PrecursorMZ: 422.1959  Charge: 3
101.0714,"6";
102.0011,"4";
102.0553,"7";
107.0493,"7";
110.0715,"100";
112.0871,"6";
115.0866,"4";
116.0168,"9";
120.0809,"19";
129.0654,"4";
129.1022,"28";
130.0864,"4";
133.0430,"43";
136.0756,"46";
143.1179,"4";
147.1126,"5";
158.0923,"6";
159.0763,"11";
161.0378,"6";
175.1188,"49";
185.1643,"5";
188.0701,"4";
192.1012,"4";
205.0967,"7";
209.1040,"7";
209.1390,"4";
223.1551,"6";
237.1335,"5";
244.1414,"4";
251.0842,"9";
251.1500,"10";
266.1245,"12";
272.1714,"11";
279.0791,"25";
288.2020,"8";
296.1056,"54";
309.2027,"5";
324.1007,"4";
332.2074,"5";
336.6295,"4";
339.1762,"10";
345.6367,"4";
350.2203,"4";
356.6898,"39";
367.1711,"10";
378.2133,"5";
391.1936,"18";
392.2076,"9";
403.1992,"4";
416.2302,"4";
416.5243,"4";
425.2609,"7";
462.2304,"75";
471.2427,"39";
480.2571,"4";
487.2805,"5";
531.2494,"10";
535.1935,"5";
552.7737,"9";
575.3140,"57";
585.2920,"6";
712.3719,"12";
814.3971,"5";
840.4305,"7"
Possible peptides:
* C[Carbamidomethyl]YTGAHLASER - firm
Chemical formula: C52H81N17O18S
Calculated mass: 1263.5666 Da
Observed mass: 1263.566 Da
Residues whose order the peaks leave open: S9-E10
Fragment annotation:
101.0714,internal GA-CO
102.0553,immonium E
110.0715,immonium H
112.0871,immonium R-NH3
129.0654,internal GA
133.0430,a1
136.0756,immonium Y
158.0923,y1-NH3
159.0763,internal TG
175.1188,y1
209.1040,internal AH
223.1551,internal HL-CO
251.1500,internal HL
266.1245,internal GAH
296.1056,a2
324.1007,b2
336.6295,b6-H2O^2+
345.6367,b6^2+
356.6898,y6^2+
367.1711,internal TGAH
391.1936,y3
392.2076,y7^2+
416.5243,p-NH3^3+
462.2304,y4
471.2427,y9^2+
535.1935,b5-H2O
552.7737,y10^2+
575.3140,y5
712.3719,y6
840.4305,y8

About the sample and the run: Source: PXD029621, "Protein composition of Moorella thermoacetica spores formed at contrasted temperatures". The biological material was derived from Moorella thermoacetica ATCC 39073. Protease used: trypsin. These are HCD spectra acquired on Exactive Plus.